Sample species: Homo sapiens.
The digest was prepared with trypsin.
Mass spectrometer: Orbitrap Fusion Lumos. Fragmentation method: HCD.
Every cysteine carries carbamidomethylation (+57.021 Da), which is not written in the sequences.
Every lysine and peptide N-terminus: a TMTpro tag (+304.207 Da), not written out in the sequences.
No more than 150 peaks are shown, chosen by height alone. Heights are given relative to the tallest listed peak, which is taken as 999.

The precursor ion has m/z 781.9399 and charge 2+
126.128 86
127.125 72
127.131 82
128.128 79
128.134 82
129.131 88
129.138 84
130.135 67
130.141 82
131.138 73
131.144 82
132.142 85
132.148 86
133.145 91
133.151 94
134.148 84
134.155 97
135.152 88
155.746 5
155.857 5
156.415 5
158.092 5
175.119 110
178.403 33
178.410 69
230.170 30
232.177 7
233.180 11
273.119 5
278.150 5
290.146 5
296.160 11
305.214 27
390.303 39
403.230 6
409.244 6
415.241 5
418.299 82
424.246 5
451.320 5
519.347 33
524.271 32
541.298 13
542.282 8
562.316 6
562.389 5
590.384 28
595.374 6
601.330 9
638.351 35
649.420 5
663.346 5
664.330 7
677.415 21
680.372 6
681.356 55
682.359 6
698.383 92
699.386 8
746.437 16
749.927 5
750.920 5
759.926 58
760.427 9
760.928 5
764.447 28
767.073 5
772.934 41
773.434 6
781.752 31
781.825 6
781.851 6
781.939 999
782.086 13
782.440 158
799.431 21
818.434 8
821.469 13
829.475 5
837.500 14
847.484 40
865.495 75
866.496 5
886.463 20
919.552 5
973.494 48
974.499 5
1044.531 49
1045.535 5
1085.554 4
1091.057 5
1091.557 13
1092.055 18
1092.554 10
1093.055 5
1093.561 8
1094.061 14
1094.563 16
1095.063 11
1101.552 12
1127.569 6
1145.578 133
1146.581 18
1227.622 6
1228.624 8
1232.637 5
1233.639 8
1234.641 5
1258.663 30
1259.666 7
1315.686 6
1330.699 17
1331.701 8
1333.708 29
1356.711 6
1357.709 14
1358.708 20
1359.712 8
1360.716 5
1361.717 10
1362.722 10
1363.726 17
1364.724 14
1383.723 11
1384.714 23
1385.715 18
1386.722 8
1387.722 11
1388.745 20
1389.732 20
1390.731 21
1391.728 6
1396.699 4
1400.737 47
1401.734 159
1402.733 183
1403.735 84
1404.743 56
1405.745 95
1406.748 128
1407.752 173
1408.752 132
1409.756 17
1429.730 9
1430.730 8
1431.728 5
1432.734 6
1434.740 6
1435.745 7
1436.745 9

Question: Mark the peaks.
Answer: 126.128 is tag reporter, 127.125 is tag reporter, 127.131 is tag reporter, 128.128 is tag reporter, 128.134 is tag reporter, 129.131 is tag reporter, 129.138 is tag reporter, 130.135 is tag reporter, 130.141 is tag reporter, 131.138 is tag reporter, 131.144 is tag reporter, 132.142 is tag reporter, 132.148 is tag reporter, 133.145 is tag reporter, 133.151 is tag reporter, 134.148 is tag reporter, 134.155 is tag reporter, 135.152 is tag reporter, 158.092 is y1-NH3, 175.119 is y1, 273.119 is y2-NH3, 278.150 is int TPP-H2O, 290.146 is y2, 296.160 is int TPP, 305.214 is whole tag, 390.303 is a1, 403.230 is y3, 409.244 is int PPTL, 418.299 is b1, 519.347 is b2, 524.271 is int PPTLD, 562.389 is a3, 590.384 is b3, 601.330 is y5, 649.420 is a4, 677.415 is b4, 680.372 is y6-H2O, 681.356 is y6-NH3, 682.359 is y6-NH3 iso1, 698.383 is y6, 699.386 is y6 iso1, 746.437 is b5-H2O, 764.447 is b5, 772.934 is parent-H2O²⁺, 773.434 is parent-H2O²⁺ iso1, 781.939 is parent²⁺, 782.440 is parent²⁺ iso1, 799.431 is y7, 837.500 is a6, 847.484 is b6-H2O, 865.495 is b6, 866.496 is b6 iso1, 886.463 is y8, 973.494 is y9, 974.499 is y9 iso1, 1044.531 is y10, 1045.535 is y10 iso1, 1127.569 is y11-H2O, 1145.578 is y11, 1146.581 is y11 iso1

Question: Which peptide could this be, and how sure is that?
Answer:
- LTASSTPPTLDR 99%

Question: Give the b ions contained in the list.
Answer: b1, b2, b3, b4, b5 and b6.